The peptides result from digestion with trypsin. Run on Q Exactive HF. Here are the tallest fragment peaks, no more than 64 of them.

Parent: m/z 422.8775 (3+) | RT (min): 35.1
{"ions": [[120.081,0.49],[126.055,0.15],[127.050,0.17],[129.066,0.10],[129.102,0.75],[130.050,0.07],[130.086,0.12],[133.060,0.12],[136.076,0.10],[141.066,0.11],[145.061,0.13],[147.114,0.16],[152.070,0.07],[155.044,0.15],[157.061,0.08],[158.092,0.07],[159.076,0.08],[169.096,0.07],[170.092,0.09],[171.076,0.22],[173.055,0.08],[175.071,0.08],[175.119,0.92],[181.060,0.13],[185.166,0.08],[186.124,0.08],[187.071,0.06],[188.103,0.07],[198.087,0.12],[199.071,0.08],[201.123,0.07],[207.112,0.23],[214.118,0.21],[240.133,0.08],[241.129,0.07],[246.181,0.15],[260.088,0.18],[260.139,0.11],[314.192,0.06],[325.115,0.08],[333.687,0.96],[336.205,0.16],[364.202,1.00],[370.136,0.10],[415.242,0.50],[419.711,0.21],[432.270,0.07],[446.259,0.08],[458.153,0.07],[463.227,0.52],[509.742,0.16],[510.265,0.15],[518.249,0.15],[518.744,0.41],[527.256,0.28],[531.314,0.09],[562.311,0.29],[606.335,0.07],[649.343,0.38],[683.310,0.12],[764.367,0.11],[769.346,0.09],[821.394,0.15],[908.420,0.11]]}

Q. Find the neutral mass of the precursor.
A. The neutral mass is 1265.611 Da, from (m/z − 1.00728) × 3.

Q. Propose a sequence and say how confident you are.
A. GGVQSGDSFTRR (99%)

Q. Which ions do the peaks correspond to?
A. 333.69 y5^2+, 175.12 y1, 463.23 y8^2+, 415.24 y3-NH3, 120.08 imm F, 518.74 y9-NH3^2+, 649.34 y5-NH3, 562.31 y4-NH3, 527.26 y9^2+, 214.12 b3, 419.71 y7^2+, 260.09 internal SGD, 127.05 internal SG-H2O, 518.25 y9-H2O^2+, 821.39 y7-NH3, 145.06 internal SG, 764.37 y6-NH3, 908.42 y8-NH3, 186.12 a3, 173.06 internal GD, 158.09 y1-NH3, 432.27 y3, 314.19 y2-NH3

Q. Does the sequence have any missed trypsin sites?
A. The missed-cleavage count is 1, with no cut after R11.

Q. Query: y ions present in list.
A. y1, y3, y5, y7, y8 and y9.

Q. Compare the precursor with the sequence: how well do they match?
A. From the calculated m/z, 422.8777, an error of -0.5 ppm follows.